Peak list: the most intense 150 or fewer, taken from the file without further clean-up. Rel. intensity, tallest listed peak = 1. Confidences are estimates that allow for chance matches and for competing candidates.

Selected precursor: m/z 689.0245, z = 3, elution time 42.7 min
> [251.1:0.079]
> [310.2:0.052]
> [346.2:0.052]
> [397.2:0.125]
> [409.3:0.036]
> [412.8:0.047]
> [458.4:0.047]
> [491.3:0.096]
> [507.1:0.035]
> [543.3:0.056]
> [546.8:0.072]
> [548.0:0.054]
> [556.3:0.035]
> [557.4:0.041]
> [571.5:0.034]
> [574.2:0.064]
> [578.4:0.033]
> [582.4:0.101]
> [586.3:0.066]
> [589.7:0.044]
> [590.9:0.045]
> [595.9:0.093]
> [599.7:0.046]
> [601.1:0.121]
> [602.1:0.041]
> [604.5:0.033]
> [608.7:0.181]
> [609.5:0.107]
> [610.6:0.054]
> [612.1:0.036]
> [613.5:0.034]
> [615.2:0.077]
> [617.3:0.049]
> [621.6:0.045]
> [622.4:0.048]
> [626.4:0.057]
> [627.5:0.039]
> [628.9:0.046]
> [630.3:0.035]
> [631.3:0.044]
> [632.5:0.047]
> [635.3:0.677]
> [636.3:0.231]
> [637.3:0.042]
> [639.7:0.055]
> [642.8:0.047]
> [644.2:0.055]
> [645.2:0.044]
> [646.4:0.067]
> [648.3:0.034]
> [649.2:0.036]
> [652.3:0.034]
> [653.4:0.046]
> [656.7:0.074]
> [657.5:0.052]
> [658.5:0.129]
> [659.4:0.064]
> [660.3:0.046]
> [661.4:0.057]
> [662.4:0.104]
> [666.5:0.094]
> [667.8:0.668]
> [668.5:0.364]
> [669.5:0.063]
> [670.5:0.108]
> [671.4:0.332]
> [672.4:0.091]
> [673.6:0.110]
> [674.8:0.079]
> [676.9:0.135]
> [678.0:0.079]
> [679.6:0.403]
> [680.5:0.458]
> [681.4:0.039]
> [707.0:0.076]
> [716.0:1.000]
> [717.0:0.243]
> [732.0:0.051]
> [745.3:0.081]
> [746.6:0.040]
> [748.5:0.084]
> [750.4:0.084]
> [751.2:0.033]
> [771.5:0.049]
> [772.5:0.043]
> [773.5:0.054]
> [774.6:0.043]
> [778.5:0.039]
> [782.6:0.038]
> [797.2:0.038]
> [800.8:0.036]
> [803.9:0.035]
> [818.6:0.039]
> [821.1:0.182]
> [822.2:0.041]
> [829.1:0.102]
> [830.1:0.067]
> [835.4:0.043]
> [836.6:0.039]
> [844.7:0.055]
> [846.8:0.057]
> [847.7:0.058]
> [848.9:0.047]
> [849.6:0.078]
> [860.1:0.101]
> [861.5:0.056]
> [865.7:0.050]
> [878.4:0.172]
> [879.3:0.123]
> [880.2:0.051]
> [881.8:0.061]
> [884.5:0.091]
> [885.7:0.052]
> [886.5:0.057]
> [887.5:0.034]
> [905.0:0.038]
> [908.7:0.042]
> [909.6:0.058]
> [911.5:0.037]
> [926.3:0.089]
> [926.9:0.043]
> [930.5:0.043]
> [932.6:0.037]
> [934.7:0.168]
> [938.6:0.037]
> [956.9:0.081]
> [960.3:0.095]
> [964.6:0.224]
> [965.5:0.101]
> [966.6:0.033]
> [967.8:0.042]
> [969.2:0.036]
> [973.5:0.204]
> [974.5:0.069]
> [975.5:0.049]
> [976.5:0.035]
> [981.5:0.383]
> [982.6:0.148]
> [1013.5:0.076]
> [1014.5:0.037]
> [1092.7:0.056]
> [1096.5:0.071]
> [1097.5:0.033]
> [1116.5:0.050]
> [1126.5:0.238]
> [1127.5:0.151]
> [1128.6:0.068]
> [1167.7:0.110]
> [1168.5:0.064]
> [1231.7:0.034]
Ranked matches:
1) M[+15.9949]RPTIASSLKDVDPEVYK: 99%
Modifications: oxidation on M1; Molecular formula: C90H149N23O30S; Monoisotopic mass: 2064.0561 Da; Error: -2.2 ppm; Observed mass: 2064.052 Da
Peak assignments:
* 310.2 = y2
* 409.3 = y3
* 635.3 = y5
* 750.4 = y6
* 964.6 = y8
* 973.5 = b9
* 608.7 = b11 2+
* 658.5 = b12 2+
* 716.0 = b13 2+
* 829.1 = b15 2+
* 878.4 = b16 2+
* 960.3 = b17 2+
* 636.3 = y5 iso1
* 965.5 = y8 iso1
* 974.5 = b9 iso1

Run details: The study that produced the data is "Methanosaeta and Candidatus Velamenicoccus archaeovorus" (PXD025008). Conditions of this sample: run type: fraction series; organism: Methanosaeta and Candidatus Velamenicoccus archaeovorus (enrichment culture); material: cells; medium: methanogenic medium with limonene as carbon source; extract: 10 000 S pellet (10kS cells); fraction: gel slice 01. The digesting enzyme was trypsin. Instrument: LTQ Orbitrap Velos; fragmentation: CID. Fragments were measured at unit resolution, so match them within 0.5 m/z.